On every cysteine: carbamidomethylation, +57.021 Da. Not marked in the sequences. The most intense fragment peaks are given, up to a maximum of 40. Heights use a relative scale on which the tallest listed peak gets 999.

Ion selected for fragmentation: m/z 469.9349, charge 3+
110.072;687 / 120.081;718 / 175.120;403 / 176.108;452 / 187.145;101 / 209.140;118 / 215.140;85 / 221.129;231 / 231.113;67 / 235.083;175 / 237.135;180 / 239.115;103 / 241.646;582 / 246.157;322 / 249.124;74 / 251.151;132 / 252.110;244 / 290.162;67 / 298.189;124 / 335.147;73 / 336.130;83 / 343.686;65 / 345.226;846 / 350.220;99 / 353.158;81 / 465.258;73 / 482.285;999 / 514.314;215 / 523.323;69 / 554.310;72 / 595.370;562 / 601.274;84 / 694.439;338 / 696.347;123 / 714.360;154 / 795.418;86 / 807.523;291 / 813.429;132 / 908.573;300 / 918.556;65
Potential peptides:
* FTNHTLVLHVAR [confident]
Calculated monoisotopic mass: 1406.7783 Da
Explained intensity: 90%
Cleavages seen: 10 of 11
From protein: Protein-arginine deiminase type-4 (PADI4, Q9UM07)
Organism: Homo sapiens
Order taken from the database: F1-T2
Fragment matches: y4 = 482.29 | y3 = 345.23 | immonium F = 120.08 | immonium H = 110.07 | y4 2+ = 241.65 | y5 = 595.37 | y1 = 175.12 | y6 = 694.44 | y2 = 246.16 | y8 = 908.57 | y7 = 807.52 | int NH = 252.11 | a2 = 221.13 | y9-H2O 2+ = 514.31 | int HV = 237.14 | b6 = 714.36 | b7 = 813.43 | int LH = 251.15 | y5 2+ = 298.19 | b6-H2O = 696.35 | int HV-CO = 209.14 | int HT = 239.12 | int TL-CO = 187.15 | int VLH = 350.22 | b7-H2O = 795.42 | int TL = 215.14 | b5 = 601.27 | int TNH = 353.16 | b2 = 249.12 | y4-NH3 = 465.26 | int TNH-H2O = 335.15 | y9 2+ = 523.32 | b2-H2O = 231.11

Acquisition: Sample species: Homo sapiens. These are HCD spectra.